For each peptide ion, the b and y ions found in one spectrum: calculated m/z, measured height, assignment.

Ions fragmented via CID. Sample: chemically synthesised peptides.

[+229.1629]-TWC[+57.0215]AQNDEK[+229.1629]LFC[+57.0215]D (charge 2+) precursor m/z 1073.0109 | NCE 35
331.218 | 7 (b1),
517.297 | 10 (b2),
554.228 | 1 (y4),
677.328 | 23 (b3),
699.332 | 1 (y9^2),
748.365 | 16 (b4),
796.401 | 89 (b9^2),
852.943 | 58 (b10^2),
876.424 | 21 (b5),
907.906 | 6 (y12^2),
911.486 | 35 (y5),
926.477 | 100 (b11^2),
990.466 | 14 (b6),
1006.492 | 58 (b12^2),
1040.528 | 92 (y6),
1105.493 | 90 (b7),
1155.555 | 13 (y7),
1234.536 | 24 (b8),
1269.598 | 19 (y8),
1397.657 | 8 (y9),
1468.694 | 18 (y10),
1591.794 | 3 (b9),
1628.725 | 13 (y11),
1704.878 | 2 (b10),
1814.804 | 10 (y12)

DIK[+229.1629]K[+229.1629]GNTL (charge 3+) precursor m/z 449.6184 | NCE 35
132.102 | 4 (y1),
229.118 | 14 (b2),
233.150 | 30 (y2),
293.692 | 10 (b3^2),
347.193 | 8 (y3),
381.240 | 26 (y5^2),
404.214 | 14 (y4),
472.321 | 84 (b4^2),
500.831 | 36 (b5^2),
557.853 | 100 (b6^2),
559.869 | 82 (y6^2),
586.376 | 38 (b3),
608.377 | 46 (b7^2),
616.411 | 2 (y7^2),
761.472 | 8 (y5)

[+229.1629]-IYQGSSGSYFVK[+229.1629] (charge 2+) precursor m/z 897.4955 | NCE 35
343.254 | 8 (b1),
376.276 | 21 (y1),
475.344 | 12 (y2),
506.318 | 8 (b2),
580.811 | 2 (y9^2),
622.413 | 7 (y3),
634.376 | 12 (b3),
691.398 | 4 (b4),
726.372 | 1 (y11^2),
778.430 | 6 (b5),
785.476 | 5 (y4),
865.462 | 100 (b6),
872.508 | 4 (y5),
922.483 | 3 (b7),
929.529 | 6 (y6),
1009.515 | 4 (b8),
1016.561 | 5 (y7),
1103.593 | 4 (y8),
1160.615 | 13 (y9),
1172.578 | 4 (b9),
1288.673 | 6 (y10),
1319.647 | 11 (b10),
1418.715 | 14 (b11),
1451.737 | 14 (y11)

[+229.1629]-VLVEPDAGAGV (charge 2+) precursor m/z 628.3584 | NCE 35
246.145 | 2 (y3),
303.166 | 4 (y4),
374.203 | 3 (y5),
442.323 | 2 (b2),
541.391 | 100 (b3),
586.283 | 15 (y7),
670.434 | 24 (b4),
715.326 | 7 (y8),
882.513 | 6 (b6),
953.551 | 12 (b7),
1010.572 | 7 (b8),
1081.609 | 5 (b9),
1138.631 | 2 (b10)

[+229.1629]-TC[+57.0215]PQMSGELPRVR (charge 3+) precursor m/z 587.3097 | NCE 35
175.119 | 13 (y1),
264.174 | 16 (y4^2),
274.187 | 11 (y2),
320.716 | 100 (y5^2),
331.218 | 11 (b1),
385.238 | 2 (y6^2),
413.748 | 38 (y7^2),
430.288 | 7 (y3),
457.264 | 13 (y8^2),
491.249 | 96 (b2),
522.785 | 20 (y9^2),
527.341 | 69 (y4),
635.340 | 51 (y11^2),
640.425 | 22 (y5),
715.356 | 47 (y12^2),
716.360 | 76 (b4),
743.871 | 91 (b11^2),
769.468 | 9 (y6),
793.405 | 96 (b12^2),
826.489 | 16 (y7),
847.400 | 24 (b5),
913.521 | 18 (y8),
934.432 | 9 (b6),
991.454 | 4 (b7),
1044.562 | 7 (y9),
1120.496 | 33 (b8)

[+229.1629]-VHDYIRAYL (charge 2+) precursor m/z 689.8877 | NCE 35
295.165 | 1 (y2),
329.239 | 17 (b1),
372.698 | 4 (b4^2),
429.240 | 2 (b5^2),
466.298 | 8 (b2),
507.290 | 18 (b6^2),
522.303 | 5 (y4),
525.772 | 4 (y8^2),
542.809 | 12 (b7^2),
581.324 | 100 (b3),
624.340 | 37 (b8^2),
635.388 | 4 (y5),
744.388 | 7 (b4),
798.451 | 93 (y6),
857.472 | 6 (b5),
913.478 | 14 (y7),
1050.537 | 35 (y8)

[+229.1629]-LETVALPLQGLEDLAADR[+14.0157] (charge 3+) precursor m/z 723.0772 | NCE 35
304.162 | 5 (y2),
343.254 | 2 (b1),
375.199 | 12 (y3),
402.198 | 1 (y7^2),
446.236 | 13 (y4),
458.740 | 1 (y8^2),
472.297 | 2 (b2),
487.251 | 1 (y9^2),
551.280 | 4 (y10^2),
559.320 | 5 (y5),
573.345 | 2 (b3),
607.822 | 3 (y11^2),
656.349 | 100 (y12^2),
672.413 | 9 (b4),
674.347 | 17 (y6),
712.891 | 13 (y13^2),
743.450 | 14 (b5),
748.409 | 5 (y14^2),
797.944 | 1 (y15^2),
803.389 | 18 (y7),
848.467 | 1 (y16^2),
856.534 | 60 (b6),
912.989 | 5 (y17^2),
916.473 | 5 (y8),
953.587 | 1 (b7),
973.495 | 18 (y9),
1066.671 | 8 (b8),
1101.553 | 3 (y10),
1194.729 | 2 (b9),
1311.690 | 3 (y12)

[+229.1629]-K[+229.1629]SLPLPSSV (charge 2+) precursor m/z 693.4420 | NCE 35
205.118 | 1 (y2),
292.150 | 1 (y3),
389.203 | 43 (y4),
442.802 | 9 (b4^2),
499.344 | 100 (b5^2),
502.287 | 2 (y5),
547.871 | 8 (b6^2),
587.428 | 7 (b1),
591.387 | 42 (b7^2),
599.340 | 20 (y6),
634.903 | 40 (b8^2),
674.460 | 8 (b2),
712.424 | 2 (y7),
787.544 | 41 (b3),
884.597 | 2 (b4),
997.681 | 95 (b5)

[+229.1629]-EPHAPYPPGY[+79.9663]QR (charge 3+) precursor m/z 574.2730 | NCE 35
175.119 | 2 (y1),
273.607 | 3 (y3^2),
297.166 | 14 (b3^2),
303.178 | 2 (y2),
332.684 | 15 (b4^2),
350.644 | 6 (y5^2),
359.213 | 18 (b1),
381.211 | 8 (b5^2),
399.171 | 100 (y6^2),
456.266 | 3 (b2),
462.742 | 72 (b6^2),
480.702 | 6 (y7^2),
511.269 | 7 (b7^2),
529.229 | 39 (y8^2),
546.207 | 9 (y3),
559.795 | 16 (b8^2),
564.747 | 8 (y9^2),
588.306 | 1 (b9^2),
593.324 | 14 (b3),
603.229 | 3 (y4),
633.277 | 1 (y10^2),
664.362 | 45 (b4),
681.803 | 19 (y11^2),
700.281 | 13 (y5),
709.821 | 2 (b10^2),
761.414 | 2 (b5),
773.850 | 4 (b11^2),
797.334 | 50 (y6),
924.478 | 20 (b6),
960.398 | 2 (y7),
1057.450 | 6 (y8)

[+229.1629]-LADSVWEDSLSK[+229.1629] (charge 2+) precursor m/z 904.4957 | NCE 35
343.254 | 14 (b1),
376.276 | 11 (y1),
414.291 | 12 (b2),
463.308 | 20 (y2),
529.318 | 100 (b3),
576.392 | 6 (y3),
616.350 | 31 (b4),
663.424 | 95 (y4),
697.854 | 11 (y10^2),
715.419 | 38 (b5),
778.451 | 28 (y5),
907.493 | 9 (y6),
1030.541 | 21 (b7),
1093.573 | 59 (y7),
1145.568 | 76 (b8),
1192.641 | 12 (y8),
1232.600 | 8 (b9),
1279.673 | 87 (y9),
1345.684 | 7 (b10),
1394.700 | 14 (y10),
1432.716 | 6 (b11),
1465.737 | 18 (y11)

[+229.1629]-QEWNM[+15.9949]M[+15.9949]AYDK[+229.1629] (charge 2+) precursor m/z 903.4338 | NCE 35
376.276 | 83 (y1),
487.271 | 33 (b2),
872.439 | 100 (y5),
1430.592 | 33 (b9)